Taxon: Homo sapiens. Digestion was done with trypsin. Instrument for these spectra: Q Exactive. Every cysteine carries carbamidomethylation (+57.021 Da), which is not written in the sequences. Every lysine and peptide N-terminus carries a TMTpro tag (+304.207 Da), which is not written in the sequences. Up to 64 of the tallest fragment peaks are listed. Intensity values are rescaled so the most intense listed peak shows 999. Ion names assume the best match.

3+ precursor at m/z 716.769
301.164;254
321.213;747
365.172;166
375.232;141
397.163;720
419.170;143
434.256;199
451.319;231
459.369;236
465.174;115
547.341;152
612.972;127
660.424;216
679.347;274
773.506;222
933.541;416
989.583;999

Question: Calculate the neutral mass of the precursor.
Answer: Taking the proton mass 1.00728 off the m/z and then multiplying by 3 gives 2147.285 Da.

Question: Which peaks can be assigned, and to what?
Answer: 451.319 -> y1 +K, 933.541 -> y5, 434.256 -> b1 +E, 547.341 -> b2 +L, 660.424 -> b3 +L, 773.506 -> b4 +I, 989.583 -> b6 +TD

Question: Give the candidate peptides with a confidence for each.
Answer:
1. ELLITDLLPDNRK, 0.99

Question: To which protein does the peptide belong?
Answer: CCAAT/enhancer-binding protein zeta (CEBPZ, Q03701), residues 291 to 303.

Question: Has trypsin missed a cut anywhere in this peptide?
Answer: Count: 1. Location: after R12.